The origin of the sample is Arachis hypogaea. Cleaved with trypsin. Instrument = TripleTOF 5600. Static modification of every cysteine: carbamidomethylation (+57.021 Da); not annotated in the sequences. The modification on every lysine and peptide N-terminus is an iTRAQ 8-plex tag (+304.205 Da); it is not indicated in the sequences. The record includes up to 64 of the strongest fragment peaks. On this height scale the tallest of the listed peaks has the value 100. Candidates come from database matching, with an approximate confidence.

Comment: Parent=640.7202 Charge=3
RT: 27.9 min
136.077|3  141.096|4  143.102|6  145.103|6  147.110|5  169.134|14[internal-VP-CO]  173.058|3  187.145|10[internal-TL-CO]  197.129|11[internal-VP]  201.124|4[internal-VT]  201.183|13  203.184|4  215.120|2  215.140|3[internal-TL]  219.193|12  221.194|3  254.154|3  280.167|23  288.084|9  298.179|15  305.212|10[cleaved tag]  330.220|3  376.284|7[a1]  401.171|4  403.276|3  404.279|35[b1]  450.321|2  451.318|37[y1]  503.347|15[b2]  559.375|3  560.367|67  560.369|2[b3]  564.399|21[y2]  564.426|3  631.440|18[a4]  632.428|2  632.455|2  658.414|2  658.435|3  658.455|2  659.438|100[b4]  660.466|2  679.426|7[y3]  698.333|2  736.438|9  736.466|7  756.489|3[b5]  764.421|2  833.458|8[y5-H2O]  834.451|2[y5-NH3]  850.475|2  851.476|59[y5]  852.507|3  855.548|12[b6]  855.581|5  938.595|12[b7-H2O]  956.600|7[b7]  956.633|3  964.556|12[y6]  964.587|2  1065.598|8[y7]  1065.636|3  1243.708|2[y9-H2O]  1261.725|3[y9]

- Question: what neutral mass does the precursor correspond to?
  Neutral mass = 3 × (m/z − 1.00728) = 1919.139 Da.

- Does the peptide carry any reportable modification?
  Yes, it bears deamidation on N9.

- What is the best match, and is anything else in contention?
  VVGVPVTLN[Deamidated]GDLK (high, 99%)

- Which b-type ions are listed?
  b1, b2, b3, b4, b5, b6 and b7.

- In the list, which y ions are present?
  y1, y2, y3, y5, y6, y7 and y9.